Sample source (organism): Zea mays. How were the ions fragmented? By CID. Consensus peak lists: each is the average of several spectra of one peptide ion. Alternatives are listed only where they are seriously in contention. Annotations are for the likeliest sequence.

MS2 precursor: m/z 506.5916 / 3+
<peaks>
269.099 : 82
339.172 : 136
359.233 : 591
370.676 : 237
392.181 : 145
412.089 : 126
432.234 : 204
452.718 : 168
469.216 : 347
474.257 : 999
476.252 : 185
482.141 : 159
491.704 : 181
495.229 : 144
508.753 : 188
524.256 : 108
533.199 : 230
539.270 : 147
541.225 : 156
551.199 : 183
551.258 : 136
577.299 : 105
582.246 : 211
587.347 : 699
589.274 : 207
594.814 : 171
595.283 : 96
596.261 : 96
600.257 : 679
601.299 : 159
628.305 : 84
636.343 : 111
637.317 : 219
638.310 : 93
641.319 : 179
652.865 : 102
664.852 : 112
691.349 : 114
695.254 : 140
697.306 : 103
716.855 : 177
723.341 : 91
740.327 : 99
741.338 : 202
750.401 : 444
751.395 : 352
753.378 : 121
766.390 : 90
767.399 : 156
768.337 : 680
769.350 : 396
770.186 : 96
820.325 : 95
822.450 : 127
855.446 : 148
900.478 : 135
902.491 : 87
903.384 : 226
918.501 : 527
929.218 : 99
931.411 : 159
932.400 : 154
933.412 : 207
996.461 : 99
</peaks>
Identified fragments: y3 (359.233); y4 (474.257); y5 (587.347); y6 (750.401); y8 (918.501); b4 (469.216); b5 (600.257); b6 (697.306); b7 (768.337); b8 (931.411); y8-H2O (900.478); y11-H2O++ (641.319); b5-H2O (582.246); int(HM) (269.099); int(YLD) (392.181); y6 isotope (751.395); b7 isotope (769.350); b8 isotope (932.400)
Interpretation: MSIHMPAYLDALR
Estimated confidence: confident
Modified residues: none
Explained intensity: 51%
Cleavages seen: 7 of 12
Residues whose order the peaks leave open: M1-H4, A11-R13